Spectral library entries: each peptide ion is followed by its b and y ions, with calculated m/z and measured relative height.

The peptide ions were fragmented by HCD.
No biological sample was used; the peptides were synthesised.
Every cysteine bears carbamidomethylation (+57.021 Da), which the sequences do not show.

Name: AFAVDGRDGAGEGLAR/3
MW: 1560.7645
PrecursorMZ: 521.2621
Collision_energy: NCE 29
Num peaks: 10
219.113 170 b2
290.150 80 b3
416.262 40 y4
529.771 220 y11^2
587.284 320 y12^2
602.326 20 y6
636.818 360 y13^2
672.337 999 y14^2
730.384 20 y8
745.871 40 y15^2

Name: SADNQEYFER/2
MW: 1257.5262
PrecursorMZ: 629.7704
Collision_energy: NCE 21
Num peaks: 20
159.076 500 b2
175.119 280 y1
274.103 340 b3
304.162 360 y2
388.146 260 b4
436.201 60 y6^2
451.230 749 y3
493.222 170 y7^2
516.205 320 b5
550.736 809 y8^2
586.254 190 y9^2
614.293 969 y4
645.247 230 b6
743.336 999 y5
808.311 140 b7
871.394 410 y6
955.379 60 b8
985.437 350 y7
1084.422 90 b9
1100.464 629 y8

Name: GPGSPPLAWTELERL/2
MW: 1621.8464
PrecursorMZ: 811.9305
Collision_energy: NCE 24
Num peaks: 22
155.081 30 b2
212.103 10 b3
288.203 20 y2
299.135 210 b4
396.188 40 b5
417.246 20 y3
530.330 20 y4
606.325 50 b7
614.340 10 y10^2
659.372 20 y5
662.867 999 y11^2
677.362 40 b8
706.383 20 y12^2
746.383 20 b14^2
760.420 40 y6
783.420 20 y14^2
863.441 20 b9
946.499 40 y7
1017.536 30 y8
1227.673 50 y10
1324.726 130 y11
1468.779 10 y13

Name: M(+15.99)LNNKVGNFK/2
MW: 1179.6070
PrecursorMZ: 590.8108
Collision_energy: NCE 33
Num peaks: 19
147.113 370 y1
261.127 340 b2
294.181 400 y2
375.170 160 b3
403.730 30 y7^2
408.224 120 y3
460.751 190 y8^2
465.246 739 y4
489.213 60 b4
517.293 220 y9^2
564.314 729 y5
617.308 50 b5
692.409 320 y6
716.376 130 b6
773.397 80 b7
806.452 480 y7
887.440 220 b8
920.495 999 y8
1033.579 190 y9

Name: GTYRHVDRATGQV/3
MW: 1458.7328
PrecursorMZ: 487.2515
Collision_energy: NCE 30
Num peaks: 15
118.086 200 y1
159.076 30 b2
308.154 90 b5^2
357.688 50 b6^2
415.201 30 b7^2
478.241 50 b4
493.252 40 b8^2
528.770 50 b9^2
579.294 70 b10^2
607.805 519 b11^2
615.300 120 b5
651.339 80 y11^2
671.834 999 b12^2
746.379 40 y7
829.395 60 b7